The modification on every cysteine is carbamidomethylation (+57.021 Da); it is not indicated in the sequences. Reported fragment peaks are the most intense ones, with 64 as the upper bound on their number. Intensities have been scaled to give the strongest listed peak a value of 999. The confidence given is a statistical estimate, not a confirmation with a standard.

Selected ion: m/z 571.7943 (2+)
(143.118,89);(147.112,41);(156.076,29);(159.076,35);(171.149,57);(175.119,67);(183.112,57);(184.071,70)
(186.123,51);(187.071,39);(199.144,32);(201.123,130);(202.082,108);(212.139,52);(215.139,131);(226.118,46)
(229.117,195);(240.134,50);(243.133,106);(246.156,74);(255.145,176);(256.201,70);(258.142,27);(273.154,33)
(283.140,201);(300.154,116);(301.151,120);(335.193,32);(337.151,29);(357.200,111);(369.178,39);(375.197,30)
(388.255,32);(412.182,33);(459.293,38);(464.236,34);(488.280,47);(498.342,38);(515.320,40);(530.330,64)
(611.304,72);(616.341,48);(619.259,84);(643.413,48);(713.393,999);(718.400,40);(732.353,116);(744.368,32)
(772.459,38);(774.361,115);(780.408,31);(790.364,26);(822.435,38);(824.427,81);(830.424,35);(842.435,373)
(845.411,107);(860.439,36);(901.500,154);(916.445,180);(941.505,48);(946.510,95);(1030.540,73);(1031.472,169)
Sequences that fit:
1. (carb)-GTVEPQLEAR (confidence 0.99)
Modifications: carbamylation on the N-terminus
Formula: C47H79N15O18
Mass error: +1.1 ppm
Backbone bonds with an ion: 8 of 9
From protein: Filamin-A (FLNA, P21333)
Neutral mass: 1141.574 Da
Stretches of unproven order: G1-T2
Fragment assignments:
ion	m/z
y_1	175.119
internal-TV-H2O	183.112
b_2-H2O	184.071
internal-TV	201.123
b_2	202.082
internal-LE-CO	215.139
internal-PQ	226.118
internal-VE	229.117
internal-LE	243.133
y_2	246.156
a_3	273.154
b_3-H2O	283.140
b_3	301.151
y_6²⁺	357.200
y_3	375.197
b_4-H2O	412.182
y_4	488.280
y_5	616.341
y_6	713.393
y_7-H2O	824.427
y_7	842.435
y_8	941.505

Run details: The sample derives from Homo sapiens. Digestion enzyme: trypsin. Ions fragmented via HCD.